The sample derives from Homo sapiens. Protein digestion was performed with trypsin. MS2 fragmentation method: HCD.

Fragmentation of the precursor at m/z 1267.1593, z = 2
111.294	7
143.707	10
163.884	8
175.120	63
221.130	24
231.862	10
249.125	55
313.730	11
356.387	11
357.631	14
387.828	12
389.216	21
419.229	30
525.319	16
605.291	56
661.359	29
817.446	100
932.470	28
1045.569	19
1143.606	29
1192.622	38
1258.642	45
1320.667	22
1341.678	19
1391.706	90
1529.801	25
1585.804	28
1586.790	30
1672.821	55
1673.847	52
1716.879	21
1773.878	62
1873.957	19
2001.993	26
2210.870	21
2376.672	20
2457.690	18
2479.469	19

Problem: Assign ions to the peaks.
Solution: 175.120 y(1), 221.130 a(2), 249.125 b(2), 389.216 y(3), 419.229 b(4), 605.291 y(5), 661.359 b(6), 817.446 y(7), 932.470 y(8), 1045.569 y(9), 1192.622 y(10), 1258.642 prec-NH3^2+, 1320.667 y(11), 1341.678 b(13), 1391.706 y(12), 1585.804 y(14), 1672.821 y(15), 1716.879 b(16), 1773.878 y(16), 2001.993 y(18)

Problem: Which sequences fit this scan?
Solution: TFIGLEVTSGHAQFLDLVSEVDR (confidence 99%)

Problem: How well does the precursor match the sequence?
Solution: The calculated value is m/z 1267.1503, and the resulting error is +7.1 ppm.

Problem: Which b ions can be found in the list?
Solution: b2, b4, b6, b13 and b16.

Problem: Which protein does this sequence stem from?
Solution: U6 snRNA phosphodiesterase 1 (USB1, Q9BQ65), residues 169 to 191.

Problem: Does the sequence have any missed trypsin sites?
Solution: None.